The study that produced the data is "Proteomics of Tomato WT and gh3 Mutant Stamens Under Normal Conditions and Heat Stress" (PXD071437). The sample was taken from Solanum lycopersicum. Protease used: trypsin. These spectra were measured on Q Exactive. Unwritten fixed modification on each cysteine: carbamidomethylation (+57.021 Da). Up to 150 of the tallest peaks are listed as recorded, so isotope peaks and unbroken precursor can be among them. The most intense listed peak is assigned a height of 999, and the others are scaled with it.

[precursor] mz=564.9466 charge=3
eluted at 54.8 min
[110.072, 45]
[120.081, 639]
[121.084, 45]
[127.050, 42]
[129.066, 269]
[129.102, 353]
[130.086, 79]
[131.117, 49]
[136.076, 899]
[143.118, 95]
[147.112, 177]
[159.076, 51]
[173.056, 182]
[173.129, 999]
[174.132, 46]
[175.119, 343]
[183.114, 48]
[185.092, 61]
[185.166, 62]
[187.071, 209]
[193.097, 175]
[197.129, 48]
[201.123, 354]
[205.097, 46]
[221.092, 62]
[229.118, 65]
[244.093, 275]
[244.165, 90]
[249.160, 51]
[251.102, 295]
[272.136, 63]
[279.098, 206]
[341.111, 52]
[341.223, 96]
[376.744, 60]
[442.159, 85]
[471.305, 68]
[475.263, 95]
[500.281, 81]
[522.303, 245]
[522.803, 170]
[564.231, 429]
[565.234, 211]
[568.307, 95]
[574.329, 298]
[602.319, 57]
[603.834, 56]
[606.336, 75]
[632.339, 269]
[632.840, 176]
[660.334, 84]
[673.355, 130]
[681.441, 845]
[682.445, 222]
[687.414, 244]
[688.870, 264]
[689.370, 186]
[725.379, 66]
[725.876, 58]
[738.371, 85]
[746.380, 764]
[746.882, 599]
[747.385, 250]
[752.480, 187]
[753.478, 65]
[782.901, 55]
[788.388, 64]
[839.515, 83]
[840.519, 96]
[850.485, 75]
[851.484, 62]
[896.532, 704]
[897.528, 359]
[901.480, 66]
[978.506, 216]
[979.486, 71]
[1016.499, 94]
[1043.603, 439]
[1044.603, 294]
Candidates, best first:
- AGDGEGYFGSAPLRAPK	90%
Chemical formula: C75H113N21O24 | Calculated monoisotopic mass: 1691.8267 Da | Matched intensity: 51% | Backbone bonds with an ion: 12 of 16 | Precursor neutral mass: 1691.818 Da
Matched peaks:
ion	m/z
imm F	120.08
imm F 13C	121.08
b2+	129.07
y1-H2O+	129.10
y1-NH3+	130.09
imm Y	136.08
y1+	147.11
int(SA)	159.08
int(GD)	173.06
int(GE)	187.07
int(GY-CO)	193.10
int(FG)	205.10
int(GY)	221.09
b3+	244.09
y2+	244.17
y6++	341.22
y7++	376.74
y4+	471.31
y10++	522.30
y10++ 13C	522.80
y11++	603.83
y12++	632.34
y12++ 13C	632.84
y6+	681.44
y6+ 13C	682.45
y14++	725.38
y14++ 13C	725.88
y7+	752.48
y7+ 13C	753.48
y15++	782.90
y8+	839.52
y9+	896.53
y9+ 13C	897.53
y10+	1043.60
y10+ 13C	1044.60